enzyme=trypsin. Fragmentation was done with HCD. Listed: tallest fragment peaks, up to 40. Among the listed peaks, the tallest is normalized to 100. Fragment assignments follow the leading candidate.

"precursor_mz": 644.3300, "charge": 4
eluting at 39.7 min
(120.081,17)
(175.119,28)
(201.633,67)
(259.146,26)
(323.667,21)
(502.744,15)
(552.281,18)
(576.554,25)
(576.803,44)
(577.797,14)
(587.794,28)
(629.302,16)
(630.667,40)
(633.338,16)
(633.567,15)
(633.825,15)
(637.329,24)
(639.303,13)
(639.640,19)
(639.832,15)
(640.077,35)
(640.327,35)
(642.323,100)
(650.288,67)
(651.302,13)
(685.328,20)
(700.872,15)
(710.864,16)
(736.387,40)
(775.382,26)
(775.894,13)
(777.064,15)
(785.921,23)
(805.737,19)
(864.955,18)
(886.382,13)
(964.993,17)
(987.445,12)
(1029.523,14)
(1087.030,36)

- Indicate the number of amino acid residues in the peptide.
  It contains 23 residues.

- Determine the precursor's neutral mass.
  With 1.00728 as the proton mass, (m/z − 1.00728) × 4 = 2573.291 Da.

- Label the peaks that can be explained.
  175.119 -> y1 | 201.633 -> y3²⁺ | 259.146 -> y4²⁺ | 323.667 -> y5²⁺ | 502.744 -> y9²⁺ | 552.281 -> y10²⁺ | 587.794 -> y11²⁺ | 637.329 -> y12²⁺ | 710.864 -> y13²⁺ | 630.667 -> y17³⁺ | 576.554 -> y20⁴⁺ | 685.328 -> b6 | 577.797 -> b10²⁺ | 700.872 -> b12²⁺ | 736.387 -> b13²⁺ | 785.921 -> b14²⁺ | 864.955 -> b16²⁺ | 964.993 -> b18²⁺ | 1029.523 -> b19²⁺ | 1087.030 -> b20²⁺ | 777.064 -> b21³⁺ | 629.302 -> y5-NH3 | 987.445 -> y9-NH3 | 642.323 -> b11-H2O²⁺ | 639.832 -> prec-H2O⁴⁺ | 640.077 -> prec-NH3⁴⁺ | 120.081 -> immonium F | 576.803 -> y20⁴⁺+i | 640.327 -> prec-NH3⁴⁺+i

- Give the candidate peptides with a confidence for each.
  AAERQEALREFVAVTGAEEDRAR [0.99]